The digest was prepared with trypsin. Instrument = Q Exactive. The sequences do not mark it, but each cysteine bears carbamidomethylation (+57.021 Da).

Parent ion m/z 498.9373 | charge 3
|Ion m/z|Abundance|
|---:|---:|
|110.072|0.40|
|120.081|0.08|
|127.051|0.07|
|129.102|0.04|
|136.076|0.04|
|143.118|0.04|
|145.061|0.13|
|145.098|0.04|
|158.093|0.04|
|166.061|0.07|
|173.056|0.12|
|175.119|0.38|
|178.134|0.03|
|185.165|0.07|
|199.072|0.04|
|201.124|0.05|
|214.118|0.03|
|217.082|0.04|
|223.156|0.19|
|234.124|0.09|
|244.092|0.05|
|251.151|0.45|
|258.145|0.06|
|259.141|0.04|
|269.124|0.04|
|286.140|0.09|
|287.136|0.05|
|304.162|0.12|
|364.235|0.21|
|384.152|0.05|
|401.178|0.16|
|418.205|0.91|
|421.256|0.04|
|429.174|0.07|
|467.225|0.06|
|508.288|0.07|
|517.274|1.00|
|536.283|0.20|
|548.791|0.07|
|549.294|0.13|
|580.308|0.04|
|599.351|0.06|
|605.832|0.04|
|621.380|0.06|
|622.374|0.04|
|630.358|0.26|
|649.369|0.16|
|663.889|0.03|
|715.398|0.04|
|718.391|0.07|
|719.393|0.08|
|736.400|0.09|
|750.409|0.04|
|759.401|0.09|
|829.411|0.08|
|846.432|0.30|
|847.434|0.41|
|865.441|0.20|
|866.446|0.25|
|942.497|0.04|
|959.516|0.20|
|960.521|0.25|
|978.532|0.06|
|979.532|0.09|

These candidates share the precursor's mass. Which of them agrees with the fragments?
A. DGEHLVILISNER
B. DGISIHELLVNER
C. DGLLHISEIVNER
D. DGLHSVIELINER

C, which is DGLLHISEIVNER. A count of matched b and y ions gives 4 for A, 10 for B, 17 for C and 5 for D.

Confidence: 99%
Fragment matches: 175.119 is y(1) +R; 304.162 is y(2) +E; 418.205 is y(3) +N; 517.274 is y(4) +V; 259.141 is y(4)²⁺; 630.358 is y(5) +I; 759.401 is y(6) +E; 846.432 is y(7) +S; 959.516 is y(8) +I; 548.791 is y(9)²⁺ +H; 173.056 is b(2) +DG; 286.140 is b(3) +L; 536.283 is b(5) +LH; 649.369 is b(6) +I; 736.400 is b(7) +S; 865.441 is b(8) +E; 978.532 is b(9) +I; 158.093 is y(1)-NH3; 287.136 is y(2)-NH3; 401.178 is y(3)-NH3; 829.411 is y(7)-NH3; 942.497 is y(8)-NH3; 718.391 is b(7)-H2O; 847.434 is b(8)-H2O; 960.521 is b(9)-H2O; 145.061 is a(2); 258.145 is a(3); 508.288 is a(5); 199.072 is int SE-H2O; 201.124 is int IS; 214.118 is int VN; 217.082 is int SE; 223.156 is int LH-CO; 244.092 is int NE; 251.151 is int LH; 364.235 is int LLH; 421.256 is int GLLH; 467.225 is int HISE; 110.072 is Imm-H